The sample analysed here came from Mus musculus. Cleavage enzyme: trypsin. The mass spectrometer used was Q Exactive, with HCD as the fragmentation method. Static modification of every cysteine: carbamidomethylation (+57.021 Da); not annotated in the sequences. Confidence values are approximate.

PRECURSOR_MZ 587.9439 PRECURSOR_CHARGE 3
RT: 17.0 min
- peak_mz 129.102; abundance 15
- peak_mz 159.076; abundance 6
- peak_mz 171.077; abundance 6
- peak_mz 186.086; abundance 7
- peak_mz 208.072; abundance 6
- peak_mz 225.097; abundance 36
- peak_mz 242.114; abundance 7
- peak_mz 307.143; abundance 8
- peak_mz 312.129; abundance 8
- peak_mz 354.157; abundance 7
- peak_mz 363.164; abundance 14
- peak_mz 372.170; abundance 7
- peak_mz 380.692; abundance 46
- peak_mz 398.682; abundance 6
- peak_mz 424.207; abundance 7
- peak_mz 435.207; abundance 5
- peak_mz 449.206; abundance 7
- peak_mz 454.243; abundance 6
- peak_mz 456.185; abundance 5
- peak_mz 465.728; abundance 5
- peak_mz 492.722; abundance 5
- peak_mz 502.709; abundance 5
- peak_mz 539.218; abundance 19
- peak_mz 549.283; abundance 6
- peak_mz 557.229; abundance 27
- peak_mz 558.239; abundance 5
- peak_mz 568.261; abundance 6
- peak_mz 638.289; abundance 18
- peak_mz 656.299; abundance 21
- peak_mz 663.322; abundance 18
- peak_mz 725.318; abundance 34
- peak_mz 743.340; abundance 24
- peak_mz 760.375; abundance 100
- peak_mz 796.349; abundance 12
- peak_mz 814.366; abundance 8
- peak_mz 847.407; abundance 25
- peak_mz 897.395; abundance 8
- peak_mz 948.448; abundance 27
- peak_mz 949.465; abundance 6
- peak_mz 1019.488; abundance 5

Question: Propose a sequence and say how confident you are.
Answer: SHSSGTVSATSPNK(+114.04)CK, high, 99%

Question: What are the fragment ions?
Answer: y1-H2O = 129.102, GT internal = 159.076, b2 = 225.097, y2 = 307.143, b3 = 312.129, b8-H2O++ = 363.164, b8++ = 372.170, y5++ = 380.692, b9-H2O++ = 398.682, y6++ = 424.207, b10-H2O++ = 449.206, PNK(+114.04) internal = 454.243, b5 = 456.185, y7-H2O++ = 465.728, b11-H2O++ = 492.722, b6-H2O = 539.218, y3 = 549.283, b6 = 557.229, b7-H2O = 638.289, b7 = 656.299, y4 = 663.322, b8-H2O = 725.318, y5 = 760.375, b9-H2O = 796.349, b9 = 814.366, y6 = 847.407, b10-H2O = 897.395, y7 = 948.448, y8 = 1019.488

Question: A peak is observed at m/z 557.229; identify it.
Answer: The ion b6 accounts for m/z 557.229: the first 6 residues (SHSSGT), charge 1+.

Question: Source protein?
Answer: HMG box-containing protein 1 (Hbp1, Q8R316), residues 422 to 437.

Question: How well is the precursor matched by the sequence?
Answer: -0.7 ppm, based on a calculated m/z of 587.9443.